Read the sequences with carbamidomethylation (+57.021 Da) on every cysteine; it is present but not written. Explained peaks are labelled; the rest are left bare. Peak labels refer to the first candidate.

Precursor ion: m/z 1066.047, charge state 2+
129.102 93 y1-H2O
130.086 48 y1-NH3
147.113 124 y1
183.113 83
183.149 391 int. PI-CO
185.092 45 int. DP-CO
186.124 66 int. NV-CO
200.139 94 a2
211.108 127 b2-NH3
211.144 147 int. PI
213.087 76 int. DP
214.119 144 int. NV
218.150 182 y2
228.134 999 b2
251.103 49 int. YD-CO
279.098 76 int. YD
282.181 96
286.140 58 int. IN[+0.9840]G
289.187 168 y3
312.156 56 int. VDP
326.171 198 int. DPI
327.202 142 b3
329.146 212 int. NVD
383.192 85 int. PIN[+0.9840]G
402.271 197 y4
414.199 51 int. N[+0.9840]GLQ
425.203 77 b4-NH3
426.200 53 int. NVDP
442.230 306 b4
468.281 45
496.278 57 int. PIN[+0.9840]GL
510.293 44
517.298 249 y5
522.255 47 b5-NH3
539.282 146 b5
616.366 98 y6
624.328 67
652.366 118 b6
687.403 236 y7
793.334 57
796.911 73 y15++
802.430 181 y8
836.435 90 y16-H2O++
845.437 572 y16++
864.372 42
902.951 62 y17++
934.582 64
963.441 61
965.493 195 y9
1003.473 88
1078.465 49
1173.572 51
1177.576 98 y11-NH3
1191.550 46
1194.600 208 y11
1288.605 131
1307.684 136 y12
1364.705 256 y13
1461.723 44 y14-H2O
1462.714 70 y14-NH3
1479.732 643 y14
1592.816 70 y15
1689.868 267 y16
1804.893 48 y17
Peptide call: INVDPIN[+0.9840]GLQTYDAVDLAAK - 0.99
Formula: C94H151N23O33
Bonds covered: 17 of 19
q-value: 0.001
Neutral mass: 2130.079 Da
Residues the ladder does not order: I1-N2, Q10-T11

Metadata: The protease used was trypsin. The spectra come from Orbitrap Exploris 480, and fragmentation was by HCD.